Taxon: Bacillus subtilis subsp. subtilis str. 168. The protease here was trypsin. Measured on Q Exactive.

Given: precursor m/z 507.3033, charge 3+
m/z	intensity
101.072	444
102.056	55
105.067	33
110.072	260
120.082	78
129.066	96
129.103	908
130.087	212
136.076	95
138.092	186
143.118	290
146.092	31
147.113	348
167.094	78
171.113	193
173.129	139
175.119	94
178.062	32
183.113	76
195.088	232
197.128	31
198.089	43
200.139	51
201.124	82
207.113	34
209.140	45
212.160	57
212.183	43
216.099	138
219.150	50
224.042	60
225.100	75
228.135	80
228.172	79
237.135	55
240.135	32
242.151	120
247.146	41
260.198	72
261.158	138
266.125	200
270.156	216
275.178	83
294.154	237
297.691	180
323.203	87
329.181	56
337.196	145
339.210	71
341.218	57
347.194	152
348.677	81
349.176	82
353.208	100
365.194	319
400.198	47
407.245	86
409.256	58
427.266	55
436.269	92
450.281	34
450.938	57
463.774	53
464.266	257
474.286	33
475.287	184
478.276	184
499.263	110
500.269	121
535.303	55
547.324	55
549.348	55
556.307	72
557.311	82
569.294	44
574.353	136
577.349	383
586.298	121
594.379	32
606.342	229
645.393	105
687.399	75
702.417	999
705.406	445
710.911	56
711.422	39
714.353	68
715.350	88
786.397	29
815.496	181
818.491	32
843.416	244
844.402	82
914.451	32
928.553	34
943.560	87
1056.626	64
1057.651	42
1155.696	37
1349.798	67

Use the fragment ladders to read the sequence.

Precursor at m/z 507.3033 and 3+, hence neutral mass 1518.888 Da.

y ladder (C-terminus first), start = water + proton (19.018):
y1 147.113: +128.095 = K
y3 347.194: +200.081 = a gap consistent with A + E, or C + P
y4 475.287: +128.093 = K
y5 574.353: +99.066 = V
y6 645.393: +71.040 = A
y7 702.417: +57.024 = G
y8 815.496: +113.079 = L/I
y9 943.560: +128.064 = Q
y10 1056.626: +113.066 = L/I
y11 1155.696: +99.070 = V
Last y -> MH+ (whole peptide): 364.20 = a gap, not read here

The b ions, taken from the N-terminus, build up from a proton (1.007):
b2 171.113: +170.106 = a gap consistent with A + V, or G + L/I
b3 228.135: +57.022 = G
b4 365.194: +137.059 = H
b5 464.266: +99.072 = V
b6 577.349: +113.083 = L/I
b7 705.406: +128.057 = Q
b8 818.491: +113.085 = L/I

The steps fix [gap 170.106]GHVLQLGAVK[gap 200.081]K, where a mass stands for residues that they leave open. L stands for leucine or isoleucine, which have the same mass.

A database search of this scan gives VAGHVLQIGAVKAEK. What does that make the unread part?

The gap of 170.106 is VA, calculated 170.106.
The gap of 200.081 is AE, calculated 200.080.
Whole peptide: calculated 1518.888 Da, measured 1518.888.

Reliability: very strong, 99%
What each peak is: y1 +K (147.113); y3 +AE (347.194); y4 +K (475.287); y5 +V (574.353); y6 +A (645.393); y6++ (323.203); y7 +G (702.417); y8 +I (815.496); y9 +Q (943.560); y10 +L (1056.626); y11 +V (1155.696); y13 +GH (1349.798); y14++ +A (710.911); b2 +VA (171.113); b3 +G (228.135); b4 +H (365.194); b5 +V (464.266); b6 +L (577.349); b7 +Q (705.406); b7++ (353.208); b8 +I (818.491); b14++ (687.399); y1-H2O (129.103); y1-NH3 (130.087); y3-H2O (329.181); y9-NH3++ (463.774); b10-H2O (928.553); a2 (143.118); a3 (200.139); a4 (337.196); a5 (436.269); a6 (549.348); AG internal (129.066); GH-CO internal (167.094); GH internal (195.088); HV-CO internal (209.140); VK internal (228.172); HV internal (237.135); LQ internal (242.151); AGH internal (266.125); GHV internal (294.154); VLQ internal (341.218); HVLQ internal (478.276); imm Q (101.072); imm E (102.056); imm H (110.072)